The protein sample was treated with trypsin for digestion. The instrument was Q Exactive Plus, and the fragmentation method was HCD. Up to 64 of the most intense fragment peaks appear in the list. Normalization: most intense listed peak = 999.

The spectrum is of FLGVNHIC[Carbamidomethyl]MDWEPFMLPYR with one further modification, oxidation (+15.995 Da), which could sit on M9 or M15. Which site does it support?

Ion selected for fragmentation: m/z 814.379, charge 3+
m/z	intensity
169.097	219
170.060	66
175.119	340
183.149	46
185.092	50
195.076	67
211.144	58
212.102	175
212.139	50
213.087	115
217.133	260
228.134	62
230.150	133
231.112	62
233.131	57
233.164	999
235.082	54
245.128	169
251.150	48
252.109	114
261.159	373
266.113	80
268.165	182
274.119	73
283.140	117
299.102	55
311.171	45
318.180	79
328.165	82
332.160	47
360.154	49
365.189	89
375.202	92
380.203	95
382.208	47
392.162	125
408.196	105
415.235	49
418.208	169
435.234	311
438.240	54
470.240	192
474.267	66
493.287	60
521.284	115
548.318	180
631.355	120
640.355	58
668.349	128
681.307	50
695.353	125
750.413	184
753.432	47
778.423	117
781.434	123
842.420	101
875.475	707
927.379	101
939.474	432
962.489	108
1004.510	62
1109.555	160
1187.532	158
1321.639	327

Result: site M15, FLGVNHIC[Carbamidomethyl]MDWEPFM[Oxidation]LPYR. y7^2 at 470.240, y7 at 939.474 and b10 at 1187.532 will fit M15 but will not fit M9.

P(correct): 0.99
Annotated peaks: 175.119 y1 +R | 435.234 y3 +PY | 548.318 y4 +L | 695.353 y5 +M[Oxidation] | 842.420 y6 +F | 939.474 y7 +P | 470.240 y7^2 | 261.159 b2 +FL | 318.180 b3 +G | 668.349 b6 +VNH | 781.434 b7 +I | 1187.532 b10 +C[Carbamidomethyl]MD | 418.208 y3-NH3 | 631.355 y5-CH4SO | 778.423 y6-CH4SO | 875.475 y7-CH4SO | 438.240 y7-CH4SO^2 | 233.164 a2 | 640.355 a6 | 183.149 internal LP-CO | 211.144 internal LP | 217.133 internal PF-CO | 245.128 internal PF | 251.150 internal HI | 252.109 internal NH | 274.119 internal IC[Carbamidomethyl] | 365.189 internal NHI | 392.162 internal PFM[Oxidation] | 408.196 internal FM[Oxidation]L